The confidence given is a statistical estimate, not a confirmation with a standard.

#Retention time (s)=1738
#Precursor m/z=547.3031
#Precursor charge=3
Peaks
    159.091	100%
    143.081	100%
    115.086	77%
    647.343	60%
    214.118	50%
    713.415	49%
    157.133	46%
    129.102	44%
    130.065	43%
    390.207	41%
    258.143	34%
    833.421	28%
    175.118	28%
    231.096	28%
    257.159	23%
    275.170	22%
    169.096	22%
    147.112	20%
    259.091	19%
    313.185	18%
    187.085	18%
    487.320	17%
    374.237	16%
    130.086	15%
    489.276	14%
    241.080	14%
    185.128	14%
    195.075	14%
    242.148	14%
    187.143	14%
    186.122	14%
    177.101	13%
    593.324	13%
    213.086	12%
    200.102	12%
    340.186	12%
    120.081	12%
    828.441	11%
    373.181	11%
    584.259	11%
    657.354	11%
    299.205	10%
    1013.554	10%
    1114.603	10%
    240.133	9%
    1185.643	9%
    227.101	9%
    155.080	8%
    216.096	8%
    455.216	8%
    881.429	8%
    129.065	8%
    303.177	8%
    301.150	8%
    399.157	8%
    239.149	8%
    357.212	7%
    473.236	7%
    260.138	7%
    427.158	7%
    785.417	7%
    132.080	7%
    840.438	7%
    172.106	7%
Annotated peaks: 147.112 is y1+ +K; 275.170 is y2+ +Q; 374.237 is y3+ +V; 487.320 is y4+ +L; 713.415 is y6+ +PE; 357.212 is y6++; 828.441 is y7+ +D; 1013.554 is y9+ +GK; 1114.603 is y10+ +T; 1185.643 is y11+ +A; 593.324 is y11++; 657.354 is y12++ +Q; 143.081 is b2+ +AA; 214.118 is b3+ +A; 129.102 is y1-H2O+; 130.086 is y1-NH3+; 257.159 is y2-H2O+; 258.143 is y2-NH3+; 115.086 is a2+; 186.122 is a3+; 301.150 is internal-QAT; 313.185 is internal-AIQ; 340.186 is internal-PEL
Best match: AAAIQATGKDPELVQK
Match probability: 99%
Runners-up: n/a
Elemental formula: C71H122N20O24
Calculated mass: 1638.8941 Da
Precursor error: -4.0 ppm
Bond coverage: 12 of 15
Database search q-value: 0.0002
Source protein: Uncharacterized protein (NITMOv2_0810, A0A0K2G8H9)
Protein's organism: Nitrospira moscoviensis
Measured neutral mass: 1638.887 Da
Probable co-eluting peptide: EEWTGVSQR [z=2] - 175.118 is y1+; 259.091 is b2+; 303.177 is y2+; 390.207 is y3+; 489.276 is y4+; 647.343 is y6+; 833.421 is y7+

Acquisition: The specimen is from Nitrospira moscoviensis. Recorded for this sample: run type: fraction series; strain: M-1; genome: NZ_CP011801.1; material: cells; medium: NOB mineral salts medium with nitrite; setting: membrane bioreactor, steady state; extract: soluble protein fraction, high pH reversed-phase fractionated; fraction: high pH fraction 2. The peptides result from digestion with trypsin. Instrument | Q Exactive.